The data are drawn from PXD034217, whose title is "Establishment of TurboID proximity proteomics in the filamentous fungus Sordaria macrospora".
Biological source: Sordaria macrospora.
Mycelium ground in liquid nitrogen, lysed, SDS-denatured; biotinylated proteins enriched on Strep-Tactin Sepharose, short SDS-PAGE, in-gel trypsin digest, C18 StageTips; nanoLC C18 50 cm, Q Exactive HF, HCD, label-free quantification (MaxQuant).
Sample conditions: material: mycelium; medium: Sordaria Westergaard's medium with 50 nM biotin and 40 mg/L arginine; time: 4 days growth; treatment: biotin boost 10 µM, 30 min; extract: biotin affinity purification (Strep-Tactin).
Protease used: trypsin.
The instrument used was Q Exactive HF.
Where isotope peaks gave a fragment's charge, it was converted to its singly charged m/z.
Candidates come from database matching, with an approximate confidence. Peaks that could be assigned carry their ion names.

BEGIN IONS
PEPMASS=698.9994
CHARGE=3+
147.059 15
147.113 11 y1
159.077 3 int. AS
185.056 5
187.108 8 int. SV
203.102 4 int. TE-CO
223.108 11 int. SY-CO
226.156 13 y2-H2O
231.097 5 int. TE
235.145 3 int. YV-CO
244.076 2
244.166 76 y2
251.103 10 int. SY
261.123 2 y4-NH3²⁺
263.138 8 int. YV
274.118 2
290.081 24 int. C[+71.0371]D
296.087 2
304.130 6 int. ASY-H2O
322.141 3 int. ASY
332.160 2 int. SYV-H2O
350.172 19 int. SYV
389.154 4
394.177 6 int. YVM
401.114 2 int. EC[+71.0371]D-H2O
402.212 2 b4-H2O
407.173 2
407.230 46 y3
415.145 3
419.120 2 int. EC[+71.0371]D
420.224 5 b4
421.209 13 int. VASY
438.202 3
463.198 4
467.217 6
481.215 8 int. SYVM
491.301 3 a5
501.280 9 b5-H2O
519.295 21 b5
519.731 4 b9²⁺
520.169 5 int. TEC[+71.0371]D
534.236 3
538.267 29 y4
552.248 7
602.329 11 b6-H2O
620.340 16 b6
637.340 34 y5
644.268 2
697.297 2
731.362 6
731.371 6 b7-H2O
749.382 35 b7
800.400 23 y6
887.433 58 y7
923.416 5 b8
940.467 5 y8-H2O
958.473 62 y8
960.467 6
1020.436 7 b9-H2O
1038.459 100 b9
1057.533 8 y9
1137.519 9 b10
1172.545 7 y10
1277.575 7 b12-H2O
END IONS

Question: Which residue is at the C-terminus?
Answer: K = lysine.

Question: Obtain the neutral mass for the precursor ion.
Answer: Using (m/z − 1.00728) × 3, the mass is 2093.976 Da.

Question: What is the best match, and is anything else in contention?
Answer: KFGSVTEC[+71.0371]DVASYVMYPK - highly likely

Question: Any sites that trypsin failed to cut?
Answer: 1 altogether: after K1.

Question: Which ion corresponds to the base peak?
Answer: What appears at m/z 1038.459 is b9, namely the first 9 residues (KFGSVTECD), charge 1+.

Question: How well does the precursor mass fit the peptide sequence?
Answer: Theoretical m/z = 699.0007, thus error = -1.8 ppm.

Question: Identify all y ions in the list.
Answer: y1, y2, y3, y4, y5, y6, y7, y8, y9 and y10.